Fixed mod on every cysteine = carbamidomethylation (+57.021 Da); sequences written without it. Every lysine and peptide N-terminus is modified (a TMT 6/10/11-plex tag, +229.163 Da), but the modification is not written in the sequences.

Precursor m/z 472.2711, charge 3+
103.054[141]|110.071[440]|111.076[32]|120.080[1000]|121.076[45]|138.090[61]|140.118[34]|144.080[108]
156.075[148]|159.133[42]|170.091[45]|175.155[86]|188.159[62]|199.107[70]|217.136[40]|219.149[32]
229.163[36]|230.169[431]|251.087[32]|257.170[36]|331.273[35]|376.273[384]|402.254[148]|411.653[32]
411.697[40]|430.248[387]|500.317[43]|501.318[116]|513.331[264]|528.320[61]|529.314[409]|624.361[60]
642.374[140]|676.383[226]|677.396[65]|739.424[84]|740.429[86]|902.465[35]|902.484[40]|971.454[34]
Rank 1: AEVFPEHK, high
Mods: only the fixed ones
Molecular formula: C60[13C]8H105N13[15N]2O17
Monoisotopic mass: 1413.8022 Da
Intensity explained: 75%
Backbone bonds with an ion: 6 of 7
Cleavage: one end was not made by the enzyme
Order taken from the database: A1-E2
Annotated peaks:
376.273 → y1
513.331 → y2
257.170 → y2++
642.374 → y3
739.424 → y4
430.248 → b2
529.314 → b3
676.383 → b4
902.484 → b6
624.361 → y3-H2O
402.254 → a2
501.318 → a3
110.071 → H immonium
120.080 → F immonium
230.169 → intact tag
111.076 → H immonium M+1

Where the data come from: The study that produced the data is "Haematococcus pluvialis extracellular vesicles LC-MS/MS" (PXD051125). EVs isolated from culture medium; proteins extracted with an exosome protein kit, reduced with DTT, alkylated with iodoacetamide, trypsin digested, C18 desalted, TMT labelled, HPLC fractionated, LC-MS/MS, MaxQuant. Conditions of this sample: organism: Haematococcus pluvialis; material: extracellular vesicles from culture medium; treatment: high light (350 µmol/m2/s) and sodium acetate (45 mM) stress; extract: exosome protein extraction kit, tryptic peptides; method: TMT labelling, HPLC fractionation, LC-MS/MS. Protease for the digest: trypsin.